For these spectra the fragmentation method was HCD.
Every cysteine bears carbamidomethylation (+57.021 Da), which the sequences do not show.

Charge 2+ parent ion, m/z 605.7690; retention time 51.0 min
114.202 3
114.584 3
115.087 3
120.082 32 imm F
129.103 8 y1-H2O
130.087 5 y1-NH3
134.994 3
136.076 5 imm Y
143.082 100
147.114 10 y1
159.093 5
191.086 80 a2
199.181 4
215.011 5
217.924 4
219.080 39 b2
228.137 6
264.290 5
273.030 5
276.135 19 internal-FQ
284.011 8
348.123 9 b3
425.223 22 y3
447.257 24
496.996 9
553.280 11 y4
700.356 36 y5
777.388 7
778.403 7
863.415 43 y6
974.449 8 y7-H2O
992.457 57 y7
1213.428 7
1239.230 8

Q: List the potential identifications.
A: SMEYFQFMK
Conf.: 0.99

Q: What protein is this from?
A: Ubiquitin carboxyl-terminal hydrolase 9X (USP9X, Q93008), residues 2006 to 2014.